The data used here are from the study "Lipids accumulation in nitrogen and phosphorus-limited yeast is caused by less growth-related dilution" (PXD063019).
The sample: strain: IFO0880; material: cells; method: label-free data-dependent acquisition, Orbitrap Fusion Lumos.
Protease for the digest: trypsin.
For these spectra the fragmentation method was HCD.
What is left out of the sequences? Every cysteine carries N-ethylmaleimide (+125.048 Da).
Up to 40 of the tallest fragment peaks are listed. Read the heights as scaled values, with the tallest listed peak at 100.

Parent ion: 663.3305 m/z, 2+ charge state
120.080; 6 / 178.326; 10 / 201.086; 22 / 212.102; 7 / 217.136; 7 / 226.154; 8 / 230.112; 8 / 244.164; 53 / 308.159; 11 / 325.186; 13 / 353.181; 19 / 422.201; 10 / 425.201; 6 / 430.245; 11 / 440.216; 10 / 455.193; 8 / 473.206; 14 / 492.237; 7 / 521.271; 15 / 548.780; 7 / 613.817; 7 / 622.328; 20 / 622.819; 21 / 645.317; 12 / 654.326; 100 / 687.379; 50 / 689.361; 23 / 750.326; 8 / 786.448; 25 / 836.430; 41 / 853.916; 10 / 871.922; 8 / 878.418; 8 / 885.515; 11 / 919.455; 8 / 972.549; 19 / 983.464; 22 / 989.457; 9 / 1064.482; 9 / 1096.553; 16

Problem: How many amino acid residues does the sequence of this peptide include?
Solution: It contains 11 residues.

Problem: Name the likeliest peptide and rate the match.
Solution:
* QTLM[Oxidation]FSATWPK (0.99)

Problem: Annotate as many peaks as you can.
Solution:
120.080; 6 F immonium / 178.326; 10 unassigned / 201.086; 22 unassigned / 212.102; 7 b2-H2O / 217.136; 7 unassigned / 226.154; 8 y2-H2O / 230.112; 8 b2 / 244.164; 53 y2 / 308.159; 11 unassigned / 325.186; 13 b3-H2O / 353.181; 19 unassigned / 422.201; 10 unassigned / 425.201; 6 unassigned / 430.245; 11 y3 / 440.216; 10 unassigned / 455.193; 8 unassigned / 473.206; 14 b4-NH3 / 492.237; 7 y8^2+ / 521.271; 15 unassigned / 548.780; 7 y9^2+ / 613.817; 7 unassigned / 622.328; 20 unassigned / 622.819; 21 unassigned / 645.317; 12 unassigned / 654.326; 100 precursor-H2O^2+ / 687.379; 50 unassigned / 689.361; 23 y6 / 750.326; 8 unassigned / 786.448; 25 unassigned / 836.430; 41 y7 / 853.916; 10 unassigned / 871.922; 8 unassigned / 878.418; 8 unassigned / 885.515; 11 unassigned / 919.455; 8 unassigned / 972.549; 19 unassigned / 983.464; 22 y8 / 989.457; 9 unassigned / 1064.482; 9 b9-H2O / 1096.553; 16 y9

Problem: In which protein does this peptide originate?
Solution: RNA helicase (FGENESH: predicted gene_14.60, A0A0K3CLW6, Rhodotorula toruloides), residues 301 to 311; the same sequence is also encoded elsewhere (other genes: 3).